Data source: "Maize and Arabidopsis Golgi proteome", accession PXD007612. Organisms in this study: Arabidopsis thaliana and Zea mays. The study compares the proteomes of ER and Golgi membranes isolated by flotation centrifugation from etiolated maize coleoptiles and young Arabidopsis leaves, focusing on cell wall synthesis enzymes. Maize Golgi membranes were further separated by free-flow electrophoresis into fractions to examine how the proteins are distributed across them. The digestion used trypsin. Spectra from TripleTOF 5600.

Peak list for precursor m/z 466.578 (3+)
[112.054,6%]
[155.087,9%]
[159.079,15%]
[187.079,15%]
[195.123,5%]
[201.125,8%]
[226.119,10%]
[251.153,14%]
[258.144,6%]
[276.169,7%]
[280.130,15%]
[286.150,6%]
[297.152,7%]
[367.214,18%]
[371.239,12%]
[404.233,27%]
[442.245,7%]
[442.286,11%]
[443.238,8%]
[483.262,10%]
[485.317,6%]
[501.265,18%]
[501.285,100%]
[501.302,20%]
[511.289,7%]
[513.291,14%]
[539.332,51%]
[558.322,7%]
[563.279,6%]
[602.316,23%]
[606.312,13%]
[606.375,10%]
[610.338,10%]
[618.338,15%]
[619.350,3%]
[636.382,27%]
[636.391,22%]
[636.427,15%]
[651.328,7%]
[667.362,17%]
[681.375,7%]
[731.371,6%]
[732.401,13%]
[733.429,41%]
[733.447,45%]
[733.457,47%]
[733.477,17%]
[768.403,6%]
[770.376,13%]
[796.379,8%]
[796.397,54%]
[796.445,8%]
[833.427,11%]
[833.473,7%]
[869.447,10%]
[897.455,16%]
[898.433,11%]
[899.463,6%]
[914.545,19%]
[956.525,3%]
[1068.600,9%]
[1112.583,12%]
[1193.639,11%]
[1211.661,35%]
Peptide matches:
  DAVRAPGETPQTR, probability 99%
Molecular formula: C57H96N20O21
Monoisotopic mass: 1396.7059 Da
Bond coverage: 10 of 12
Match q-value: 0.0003
Measured neutral mass: 1396.712 Da
Peak annotations:
[112.054,6%] <?>
[155.087,9%] <?>
[159.079,15%] <a2+>
[187.079,15%] <b2+>
[195.123,5%] <?>
[201.125,8%] <?>
[226.119,10%] <internal-PQ>
[251.153,14%] <y4++>
[258.144,6%] <a3+>
[276.169,7%] <y2+>
[280.130,15%] <?>
[286.150,6%] <b3+>
[297.152,7%] <b6-NH3++>
[367.214,18%] <?>
[371.239,12%] <?>
[404.233,27%] <y3+>
[442.245,7%] <b4+>
[442.286,11%] <?>
[443.238,8%] <y8++>
[483.262,10%] <y4-H2O+>
[485.317,6%] <?>
[501.265,18%] <?>
[501.285,100%] <y4+>
[501.302,20%] <?>
[511.289,7%] <?>
[513.291,14%] <b5+>
[539.332,51%] <?>
[558.322,7%] <?>
[563.279,6%] <?>
[602.316,23%] <y5+>
[606.312,13%] <y11++>
[606.375,10%] <?>
[610.338,10%] <b6+>
[618.338,15%] <?>
[619.350,3%] <?>
[636.382,27%] <?>
[636.391,22%] <?>
[636.427,15%] <?>
[651.328,7%] <?>
[667.362,17%] <b7+>
[681.375,7%] <?>
[731.371,6%] <y6+>
[732.401,13%] <?>
[733.429,41%] <?>
[733.447,45%] <?>
[733.457,47%] <?>
[733.477,17%] <?>
[768.403,6%] <a8+>
[770.376,13%] <y7-H2O+>
[796.379,8%] <?>
[796.397,54%] <b8+>
[796.445,8%] <?>
[833.427,11%] <?>
[833.473,7%] <?>
[869.447,10%] <a9+>
[897.455,16%] <b9+>
[898.433,11%] <?>
[899.463,6%] <?>
[914.545,19%] <?>
[956.525,3%] <y9+>
[1068.600,9%] <?>
[1112.583,12%] <y10+>
[1193.639,11%] <y11-H2O+>
[1211.661,35%] <y11+>